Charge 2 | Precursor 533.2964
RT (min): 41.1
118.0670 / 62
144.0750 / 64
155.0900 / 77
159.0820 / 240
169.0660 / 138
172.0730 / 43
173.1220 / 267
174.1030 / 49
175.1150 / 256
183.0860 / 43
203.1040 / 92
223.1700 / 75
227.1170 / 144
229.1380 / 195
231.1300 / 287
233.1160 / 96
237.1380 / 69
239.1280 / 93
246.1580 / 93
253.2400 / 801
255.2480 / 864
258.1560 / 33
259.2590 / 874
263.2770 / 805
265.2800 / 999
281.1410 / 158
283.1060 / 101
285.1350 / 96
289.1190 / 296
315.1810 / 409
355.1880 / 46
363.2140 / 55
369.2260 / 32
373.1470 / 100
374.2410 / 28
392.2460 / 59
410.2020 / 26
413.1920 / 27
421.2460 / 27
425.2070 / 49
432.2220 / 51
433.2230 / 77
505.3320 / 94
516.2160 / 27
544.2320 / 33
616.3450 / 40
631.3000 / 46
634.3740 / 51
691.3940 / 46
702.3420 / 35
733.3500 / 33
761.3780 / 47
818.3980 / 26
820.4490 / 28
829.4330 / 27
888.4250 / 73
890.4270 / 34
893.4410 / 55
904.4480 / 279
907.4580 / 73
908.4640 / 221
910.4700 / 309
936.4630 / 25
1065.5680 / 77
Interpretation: [+304.2071]-SLEGEAR (0.45) or other (0.55)
Precursor neutral mass: 1064.578 Da
Identified fragments:
505.3320	b_2
246.1580	y_2
392.2460	b_1
634.3740	b_3
432.2220	y_4
691.3940	b_4
544.2320	y_5-NH3
820.4490	b_5

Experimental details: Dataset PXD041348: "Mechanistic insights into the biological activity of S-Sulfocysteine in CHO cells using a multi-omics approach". The material is from Cricetulus griseus. The digest was prepared with trypsin. Acquisition was done on timsTOF Pro.